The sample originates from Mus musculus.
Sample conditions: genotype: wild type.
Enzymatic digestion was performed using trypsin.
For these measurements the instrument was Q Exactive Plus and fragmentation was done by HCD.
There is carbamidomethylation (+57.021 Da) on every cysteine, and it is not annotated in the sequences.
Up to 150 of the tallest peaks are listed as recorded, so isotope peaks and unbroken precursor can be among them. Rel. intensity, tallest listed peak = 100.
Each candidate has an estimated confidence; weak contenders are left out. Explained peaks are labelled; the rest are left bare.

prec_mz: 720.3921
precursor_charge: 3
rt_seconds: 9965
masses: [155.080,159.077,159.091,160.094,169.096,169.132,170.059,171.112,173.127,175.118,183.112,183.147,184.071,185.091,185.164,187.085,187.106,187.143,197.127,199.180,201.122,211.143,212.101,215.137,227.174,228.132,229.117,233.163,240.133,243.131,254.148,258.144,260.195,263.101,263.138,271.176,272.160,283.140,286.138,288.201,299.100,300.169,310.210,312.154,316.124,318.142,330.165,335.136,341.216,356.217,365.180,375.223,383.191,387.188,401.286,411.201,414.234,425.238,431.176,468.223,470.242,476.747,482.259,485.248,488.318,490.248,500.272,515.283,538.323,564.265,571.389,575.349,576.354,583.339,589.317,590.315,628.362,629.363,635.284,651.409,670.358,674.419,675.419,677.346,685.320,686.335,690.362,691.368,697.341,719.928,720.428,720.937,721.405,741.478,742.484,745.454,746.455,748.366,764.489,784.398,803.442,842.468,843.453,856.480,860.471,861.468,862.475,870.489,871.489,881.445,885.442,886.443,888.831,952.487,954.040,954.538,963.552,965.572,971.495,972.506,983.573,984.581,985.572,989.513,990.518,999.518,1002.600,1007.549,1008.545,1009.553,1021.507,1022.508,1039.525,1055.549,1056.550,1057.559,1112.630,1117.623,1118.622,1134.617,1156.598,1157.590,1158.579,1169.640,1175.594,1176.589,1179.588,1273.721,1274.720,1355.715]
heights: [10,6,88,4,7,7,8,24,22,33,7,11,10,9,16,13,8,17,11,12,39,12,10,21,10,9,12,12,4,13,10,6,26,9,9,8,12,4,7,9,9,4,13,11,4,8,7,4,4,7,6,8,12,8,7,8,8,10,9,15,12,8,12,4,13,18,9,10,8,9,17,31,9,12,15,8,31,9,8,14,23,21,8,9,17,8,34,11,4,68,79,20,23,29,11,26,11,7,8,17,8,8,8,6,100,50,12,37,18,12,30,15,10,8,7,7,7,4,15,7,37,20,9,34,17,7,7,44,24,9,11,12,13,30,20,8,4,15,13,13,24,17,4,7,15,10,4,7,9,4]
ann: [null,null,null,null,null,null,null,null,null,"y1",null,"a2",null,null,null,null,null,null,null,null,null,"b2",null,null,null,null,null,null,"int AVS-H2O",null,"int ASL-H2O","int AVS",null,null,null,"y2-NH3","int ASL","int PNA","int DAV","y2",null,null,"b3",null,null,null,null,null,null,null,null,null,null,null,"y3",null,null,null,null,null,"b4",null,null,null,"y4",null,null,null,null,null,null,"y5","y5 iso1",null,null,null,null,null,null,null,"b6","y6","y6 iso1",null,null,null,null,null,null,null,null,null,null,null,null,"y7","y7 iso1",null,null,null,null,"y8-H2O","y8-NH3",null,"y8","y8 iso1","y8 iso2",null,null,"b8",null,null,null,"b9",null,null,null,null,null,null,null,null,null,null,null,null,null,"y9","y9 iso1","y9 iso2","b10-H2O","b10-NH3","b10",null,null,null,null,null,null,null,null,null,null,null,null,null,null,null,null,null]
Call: PLVCISPNASLFDAVSSLIR
Confidence: 99%
Precursor error: +4.1 ppm | Share of listed intensity explained: 27% | Bonds covered: 16 of 19 | Protein match: 5'-AMP-activated protein kinase subunit gamma-1 (Prkag1, O54950) | Position in protein: 127-146 | Taxon: Mus musculus | Residues whose order the peaks leave open: P1-L2, I5-S6, P7-N8